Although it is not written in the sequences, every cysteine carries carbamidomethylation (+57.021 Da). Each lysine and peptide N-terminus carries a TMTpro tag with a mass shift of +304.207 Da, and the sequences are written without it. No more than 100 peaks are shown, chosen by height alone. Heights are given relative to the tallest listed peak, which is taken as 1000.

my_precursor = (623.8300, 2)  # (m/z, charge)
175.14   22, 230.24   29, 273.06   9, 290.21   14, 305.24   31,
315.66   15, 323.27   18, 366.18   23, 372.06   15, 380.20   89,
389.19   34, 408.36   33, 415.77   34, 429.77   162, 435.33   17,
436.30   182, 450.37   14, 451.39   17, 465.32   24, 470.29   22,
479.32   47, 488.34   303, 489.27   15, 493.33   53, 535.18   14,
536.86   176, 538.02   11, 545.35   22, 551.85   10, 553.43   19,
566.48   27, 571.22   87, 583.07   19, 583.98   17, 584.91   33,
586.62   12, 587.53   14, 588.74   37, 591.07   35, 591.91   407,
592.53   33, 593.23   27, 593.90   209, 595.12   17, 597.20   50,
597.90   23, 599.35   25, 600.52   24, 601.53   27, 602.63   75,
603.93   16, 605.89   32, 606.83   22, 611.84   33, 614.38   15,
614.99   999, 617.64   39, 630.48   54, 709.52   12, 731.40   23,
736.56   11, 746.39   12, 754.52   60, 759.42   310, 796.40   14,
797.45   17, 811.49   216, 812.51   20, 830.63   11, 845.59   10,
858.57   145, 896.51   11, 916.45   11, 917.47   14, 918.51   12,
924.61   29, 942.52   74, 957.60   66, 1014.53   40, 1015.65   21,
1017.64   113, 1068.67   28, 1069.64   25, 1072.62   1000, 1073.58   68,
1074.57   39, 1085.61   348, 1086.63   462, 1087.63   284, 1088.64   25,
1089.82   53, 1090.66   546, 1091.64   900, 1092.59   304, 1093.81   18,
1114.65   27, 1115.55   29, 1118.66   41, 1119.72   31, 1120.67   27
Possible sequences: {"MGHEVVDR": 0.99}
Elemental formula: C46[13C]7H88N14[15N]2O16S | Explained intensity: 43% | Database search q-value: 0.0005 | Neutral mass: 1245.645 Da | Order not fixed by the main ion series: none
Peak assignments: 175.14 y1, 380.20 b4 2+, 389.19 y3, 408.36 a1, 429.77 b5 2+, 436.30 b1, 465.32 a2, 488.34 y4, 489.27 y4 isotope, 493.33 b2, 536.86 b7 2+, 599.35 y5-H2O, 614.99 precursor-H2O 2+, 630.48 b3, 754.52 y6, 759.42 b4, 811.49 y7, 812.51 y7 isotope, 858.57 b5, 957.60 b6, 1072.62 b7, 1073.58 b7 isotope

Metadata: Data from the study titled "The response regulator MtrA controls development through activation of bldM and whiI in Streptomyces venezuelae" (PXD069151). Sampled organism(s): Streptomyces venezuelae. Mycelium from 5-day agar colonies lysed (SDS, French press, boiling), methanol/chloroform precipitated, trypsin digested, TMT16plex (12 channels) labelled, pooled, high-pH reversed-phase fractionated, analysed on Orbitrap Eclipse with RTS. Sample details: strain: NRRL B-65442; material: mycelium from agar colonies; time: 5 days; mixed channels: wild type and mtrA deletion, each on MYM agar and R2YE agar; genome: NZ_CP018074.1. Proteins were digested with trypsin. Peptides were fragmented with CID and the spectra were recorded on Orbitrap Eclipse. Low-resolution MS/MS; allow 0.5 m/z on fragment masses.